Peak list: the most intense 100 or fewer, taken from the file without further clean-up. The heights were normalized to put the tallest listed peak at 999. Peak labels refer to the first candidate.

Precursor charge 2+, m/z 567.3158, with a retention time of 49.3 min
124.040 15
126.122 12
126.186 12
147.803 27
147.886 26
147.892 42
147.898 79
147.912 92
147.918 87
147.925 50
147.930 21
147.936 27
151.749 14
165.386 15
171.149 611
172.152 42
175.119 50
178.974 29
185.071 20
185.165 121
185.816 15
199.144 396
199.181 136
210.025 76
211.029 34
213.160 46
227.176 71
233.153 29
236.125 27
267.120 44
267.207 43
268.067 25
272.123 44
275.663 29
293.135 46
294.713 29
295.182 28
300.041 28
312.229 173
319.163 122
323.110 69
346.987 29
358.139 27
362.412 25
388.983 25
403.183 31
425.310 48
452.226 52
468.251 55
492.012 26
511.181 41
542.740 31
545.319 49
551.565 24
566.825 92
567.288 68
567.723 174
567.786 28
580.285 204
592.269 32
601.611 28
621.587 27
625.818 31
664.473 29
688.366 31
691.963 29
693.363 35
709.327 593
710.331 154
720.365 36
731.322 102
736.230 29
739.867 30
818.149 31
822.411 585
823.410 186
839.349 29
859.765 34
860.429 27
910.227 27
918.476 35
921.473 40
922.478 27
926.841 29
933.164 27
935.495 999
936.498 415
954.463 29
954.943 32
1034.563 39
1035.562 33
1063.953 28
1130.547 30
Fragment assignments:
ion	m/z
y1 +R	175.119
y3 +NY	452.226
y4 +Q	580.285
y5 +E	709.327
y6 +L	822.411
y7 +L	935.495
y7(2+)	468.251
y8 +V	1034.563
b2 +VV	199.144
b3 +L	312.229
b4 +L	425.310
y7-17	918.476
a2	171.149
int(VL-28)	185.165
int(LL-28)	199.181
int(VL)	213.160
int(LL)	227.176
a2+i	172.152
y5+i	710.331
y6+i	823.410
y7+i	936.498
y8+i	1035.562
Peptide call: VVLLEQNYR
Confidence: high
Mods: none
Error: -6.2 ppm
Backbone bonds with an ion: 7 of 8
Stretches of unproven order: N7-Y8

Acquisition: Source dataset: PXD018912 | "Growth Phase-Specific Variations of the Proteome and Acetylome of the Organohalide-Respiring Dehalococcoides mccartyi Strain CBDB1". Species: Dehalococcoides mccartyi CBDB1. The study examines how the proteome and the lysine acetylome of the organohalide-respiring bacterium Dehalococcoides mccartyi strain CBDB1 change across growth phases when it grows on 1,2,3-trichlorobenzene. Triplicate cultures were harvested in exponential and stationary phase. A second experiment also covered the inoculum and a control culture without electron acceptor, alongside transcript quantification of reductive dehalogenase genes. Experimental condition: strain: CBDB1; material: cells; medium: carbonate-buffered synthetic medium with acetate, hydrogen and 1,2,3-trichlorobenzene. Proteolytic enzyme: trypsin.